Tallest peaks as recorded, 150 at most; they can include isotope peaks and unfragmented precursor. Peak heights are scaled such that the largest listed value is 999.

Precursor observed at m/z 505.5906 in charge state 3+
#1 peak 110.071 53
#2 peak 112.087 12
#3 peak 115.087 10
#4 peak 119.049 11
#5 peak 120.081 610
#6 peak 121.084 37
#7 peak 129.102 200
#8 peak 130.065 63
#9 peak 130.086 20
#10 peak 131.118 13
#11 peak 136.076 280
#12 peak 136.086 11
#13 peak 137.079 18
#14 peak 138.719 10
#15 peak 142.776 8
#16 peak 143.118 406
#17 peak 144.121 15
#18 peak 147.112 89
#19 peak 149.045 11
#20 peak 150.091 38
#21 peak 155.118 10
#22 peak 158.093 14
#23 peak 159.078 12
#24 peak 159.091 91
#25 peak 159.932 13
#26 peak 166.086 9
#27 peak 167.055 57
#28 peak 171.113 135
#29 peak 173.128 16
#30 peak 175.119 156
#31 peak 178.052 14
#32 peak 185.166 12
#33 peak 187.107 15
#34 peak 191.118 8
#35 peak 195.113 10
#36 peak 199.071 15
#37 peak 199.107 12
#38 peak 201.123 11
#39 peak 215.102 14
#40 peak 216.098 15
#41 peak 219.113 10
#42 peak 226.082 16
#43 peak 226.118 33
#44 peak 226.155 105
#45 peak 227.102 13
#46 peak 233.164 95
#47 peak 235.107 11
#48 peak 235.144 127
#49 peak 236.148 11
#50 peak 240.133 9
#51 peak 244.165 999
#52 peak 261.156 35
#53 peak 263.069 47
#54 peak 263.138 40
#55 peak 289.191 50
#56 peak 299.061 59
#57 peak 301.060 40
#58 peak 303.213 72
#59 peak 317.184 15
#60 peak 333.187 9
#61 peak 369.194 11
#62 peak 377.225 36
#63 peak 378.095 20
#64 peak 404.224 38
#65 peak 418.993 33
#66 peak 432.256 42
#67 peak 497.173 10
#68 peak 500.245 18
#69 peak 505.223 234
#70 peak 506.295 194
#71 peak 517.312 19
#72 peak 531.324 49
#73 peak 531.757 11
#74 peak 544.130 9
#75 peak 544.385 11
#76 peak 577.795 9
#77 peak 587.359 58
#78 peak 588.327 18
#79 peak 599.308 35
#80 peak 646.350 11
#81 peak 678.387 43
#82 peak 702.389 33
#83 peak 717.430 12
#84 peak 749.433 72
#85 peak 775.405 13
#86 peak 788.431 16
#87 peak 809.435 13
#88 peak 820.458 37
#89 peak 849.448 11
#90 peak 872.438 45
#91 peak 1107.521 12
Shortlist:
1) AVASQWPEELASAR	very high
Modified residues: none | Formula: C66H103N19O22 | Intensity explained: 17% | Bond coverage: 7 of 13 | Protein match: VPS10 domain-containing receptor SorCS3 (SORCS3, Q9UPU3) | Species: Homo sapiens | Order not fixed by the main ion series: A1-V2, A3-W6, P7-E8, S12-A13
Peak labels: [(112.087, "immonium R-17"), (143.118, "a2"), (144.121, "a2 iso1"), (158.093, "y1-17"), (159.091, "immonium W"), (171.113, "b2"), (175.119, "y1"), (333.187, "y3"), (404.224, "y4"), (517.312, "y5"), (646.350, "y6"), (872.438, "y8")]

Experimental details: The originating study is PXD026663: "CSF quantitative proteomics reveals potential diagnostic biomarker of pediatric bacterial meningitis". Organism(s): Homo sapiens. Sample conditions: material: cerebrospinal fluid. Peptides were generated by digestion with trypsin. Data acquired on Q Exactive. Fragment peaks have been charge-reduced to 1+ wherever their charge could be determined.